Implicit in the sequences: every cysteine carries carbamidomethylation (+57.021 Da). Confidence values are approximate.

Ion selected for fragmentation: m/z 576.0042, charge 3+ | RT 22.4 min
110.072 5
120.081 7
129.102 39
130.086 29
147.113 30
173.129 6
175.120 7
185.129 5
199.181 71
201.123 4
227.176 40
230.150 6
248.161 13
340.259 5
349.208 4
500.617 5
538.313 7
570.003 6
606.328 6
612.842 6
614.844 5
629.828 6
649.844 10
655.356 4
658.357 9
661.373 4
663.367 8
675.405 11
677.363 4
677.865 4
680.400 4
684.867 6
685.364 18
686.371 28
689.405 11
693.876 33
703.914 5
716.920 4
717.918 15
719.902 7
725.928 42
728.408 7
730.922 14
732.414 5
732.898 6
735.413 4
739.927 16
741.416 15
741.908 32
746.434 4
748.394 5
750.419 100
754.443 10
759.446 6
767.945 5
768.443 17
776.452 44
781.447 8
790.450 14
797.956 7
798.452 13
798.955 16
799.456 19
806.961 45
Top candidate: LLLASPRARGPSASTTK 99%
Modifications: none | Elemental formula: C74H132N24O23 | Intensity explained: 70%
Labelled peaks: {"750.419": "y15 2+", "199.181": "a2", "806.961": "y16 2+", "227.176": "b2", "129.102": "y1-H2O", "693.876": "y14 2+", "741.908": "y15-NH3 2+", "147.113": "y1", "130.086": "y1-NH3", "799.456": "y16-NH3 2+ M+2", "685.364": "y14-NH3 2+", "798.955": "y16-NH3 2+ M+1", "739.927": "b15 2+", "741.416": "y15-H2O 2+", "790.450": "b16 2+", "730.922": "b15-H2O 2+", "798.452": "y16-NH3 2+", "248.161": "y2", "689.405": "b14 2+", "649.844": "y13-NH3 2+", "658.357": "y13 2+", "781.447": "b16-H2O 2+", "538.313": "y16 3+", "797.956": "y16-H2O 2+", "684.867": "y14-H2O 2+", "606.328": "y12-NH3 2+", "230.150": "y2-H2O", "570.003": "precursor-H2O 3+", "185.129": "internal LA", "340.259": "b3", "614.844": "y12 2+", "500.617": "y15 3+", "680.400": "b14-H2O 2+", "349.208": "y3"}

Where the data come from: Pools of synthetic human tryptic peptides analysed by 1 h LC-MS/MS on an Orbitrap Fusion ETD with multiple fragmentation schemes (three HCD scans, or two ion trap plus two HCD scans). Recorded for this sample: run type: standard. Precursor fragmentation: HCD. These are synthetic peptides, not a digest.